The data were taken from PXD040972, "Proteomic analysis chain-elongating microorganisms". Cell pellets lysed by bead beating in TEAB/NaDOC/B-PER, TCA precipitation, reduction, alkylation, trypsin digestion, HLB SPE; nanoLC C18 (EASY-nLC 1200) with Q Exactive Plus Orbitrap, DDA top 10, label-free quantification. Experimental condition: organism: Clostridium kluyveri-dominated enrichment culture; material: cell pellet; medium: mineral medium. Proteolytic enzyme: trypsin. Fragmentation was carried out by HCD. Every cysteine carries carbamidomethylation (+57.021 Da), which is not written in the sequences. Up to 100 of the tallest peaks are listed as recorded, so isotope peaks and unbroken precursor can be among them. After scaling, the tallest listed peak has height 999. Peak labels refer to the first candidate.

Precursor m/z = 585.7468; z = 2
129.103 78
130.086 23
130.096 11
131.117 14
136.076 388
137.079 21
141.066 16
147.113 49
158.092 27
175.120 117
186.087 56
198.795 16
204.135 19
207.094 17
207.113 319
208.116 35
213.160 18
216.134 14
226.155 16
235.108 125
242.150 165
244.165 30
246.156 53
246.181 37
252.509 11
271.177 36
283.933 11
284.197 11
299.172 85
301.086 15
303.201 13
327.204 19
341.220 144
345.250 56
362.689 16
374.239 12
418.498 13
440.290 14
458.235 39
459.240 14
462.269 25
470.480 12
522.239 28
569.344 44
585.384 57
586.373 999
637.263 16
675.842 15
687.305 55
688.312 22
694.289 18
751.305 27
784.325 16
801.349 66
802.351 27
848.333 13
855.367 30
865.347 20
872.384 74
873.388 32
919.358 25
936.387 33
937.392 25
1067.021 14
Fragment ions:
136.08,Imm-Y
137.08,Imm-Y isotope
158.09,y1-NH3
175.12,y1
186.09,int(AN)
207.11,a2
208.12,a2 isotope
235.11,b2
246.16,y2
458.24,y4-CH4SO
459.24,y4-CH4SO isotope
522.24,y4
637.26,y5
687.31,y7-CH4SO
688.31,y7-CH4SO isotope
694.29,y6
751.31,y7
801.35,y8-CH4SO
802.35,y8-CH4SO isotope
848.33,y8-NH3
865.35,y8
872.38,y9-CH4SO
873.39,y9-CH4SO isotope
919.36,y9-NH3
936.39,y9
937.39,y9 isotope
Candidate peptides:
  AYANGGDM[+15.9949]EAR 99%
Elemental formula: C46H71N15O19S | Precursor mass error: +1.6 ppm | Intensity explained: 43% | Bond coverage: 8 of 10 | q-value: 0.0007 | Order not shown by the fragments: A1-Y2, M8-E9